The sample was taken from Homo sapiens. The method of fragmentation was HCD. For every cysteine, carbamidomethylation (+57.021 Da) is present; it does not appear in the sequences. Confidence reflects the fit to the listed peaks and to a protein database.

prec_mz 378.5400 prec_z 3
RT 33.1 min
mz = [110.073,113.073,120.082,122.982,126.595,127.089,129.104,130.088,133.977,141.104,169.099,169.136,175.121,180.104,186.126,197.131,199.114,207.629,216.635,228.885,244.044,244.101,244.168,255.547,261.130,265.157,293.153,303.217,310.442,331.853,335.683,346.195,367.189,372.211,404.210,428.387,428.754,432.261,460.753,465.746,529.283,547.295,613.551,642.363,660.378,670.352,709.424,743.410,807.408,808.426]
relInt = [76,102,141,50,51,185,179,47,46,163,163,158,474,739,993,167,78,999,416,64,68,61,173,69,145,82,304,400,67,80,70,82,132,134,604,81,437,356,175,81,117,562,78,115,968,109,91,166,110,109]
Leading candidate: NVLM[Oxidation]LDEKR
Chance of being right: 0.99
Elemental formula: C47H84N14O16S; Precursor error: +6.3 ppm; Protein match: Glycine amidinotransferase, mitochondrial (GATM, P50440); Protein positions: 361-369; Protein's organism: Homo sapiens; Neutral mass: 1132.598 Da; Residues the ladder does not order: N1-V2
Peak identities:
mz,ion
207.63,y3-18^2+
186.13,a2
660.38,y5
404.21,y6^2+
547.30,y4
175.12,y1
428.75,y7-64^2+
216.64,y3^2+
303.22,y2
432.26,y3
460.75,y7^2+
743.41,y6-64
261.13,int LM[Oxidation]
372.21,y6-64^2+
529.28,y4-18
642.36,y5-18
807.41,y6